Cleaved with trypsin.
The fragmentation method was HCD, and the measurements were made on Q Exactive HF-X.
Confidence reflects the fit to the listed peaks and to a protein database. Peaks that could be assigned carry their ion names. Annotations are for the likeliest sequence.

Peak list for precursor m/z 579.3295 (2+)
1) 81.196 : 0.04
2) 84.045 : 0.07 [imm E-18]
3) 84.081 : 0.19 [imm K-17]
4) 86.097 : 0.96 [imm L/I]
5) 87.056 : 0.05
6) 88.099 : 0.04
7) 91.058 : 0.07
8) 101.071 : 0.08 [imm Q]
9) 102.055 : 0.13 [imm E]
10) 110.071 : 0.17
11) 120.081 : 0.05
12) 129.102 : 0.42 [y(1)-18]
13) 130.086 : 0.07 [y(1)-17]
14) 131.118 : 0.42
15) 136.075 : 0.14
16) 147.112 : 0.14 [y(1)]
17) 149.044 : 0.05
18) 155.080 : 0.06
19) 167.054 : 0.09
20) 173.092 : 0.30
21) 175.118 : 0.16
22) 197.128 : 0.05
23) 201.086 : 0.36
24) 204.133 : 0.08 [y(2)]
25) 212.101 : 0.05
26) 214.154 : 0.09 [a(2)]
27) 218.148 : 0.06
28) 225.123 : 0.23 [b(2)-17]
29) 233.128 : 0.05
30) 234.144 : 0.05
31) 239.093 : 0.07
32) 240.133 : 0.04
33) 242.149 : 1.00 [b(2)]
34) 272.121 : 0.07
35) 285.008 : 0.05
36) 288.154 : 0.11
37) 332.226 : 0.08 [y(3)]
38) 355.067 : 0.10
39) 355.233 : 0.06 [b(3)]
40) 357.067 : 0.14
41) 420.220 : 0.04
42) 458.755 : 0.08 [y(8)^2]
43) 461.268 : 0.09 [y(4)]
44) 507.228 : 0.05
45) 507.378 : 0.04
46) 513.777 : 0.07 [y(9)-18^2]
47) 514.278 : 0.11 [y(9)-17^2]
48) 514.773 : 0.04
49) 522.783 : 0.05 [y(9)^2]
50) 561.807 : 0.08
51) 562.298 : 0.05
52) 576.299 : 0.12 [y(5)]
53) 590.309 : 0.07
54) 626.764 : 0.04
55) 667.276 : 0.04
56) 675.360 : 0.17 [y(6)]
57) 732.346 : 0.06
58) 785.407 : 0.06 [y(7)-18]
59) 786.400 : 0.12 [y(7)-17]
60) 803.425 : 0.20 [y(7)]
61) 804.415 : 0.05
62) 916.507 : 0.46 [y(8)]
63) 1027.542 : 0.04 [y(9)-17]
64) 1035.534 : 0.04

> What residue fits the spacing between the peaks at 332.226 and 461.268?
Gap 129.042: glutamate (E), residue mass 129.043.

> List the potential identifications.
LQIQVDEKGK
Conf.: 0.99

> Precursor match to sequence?
-0.6 ppm, based on a calculated m/z of 579.3299.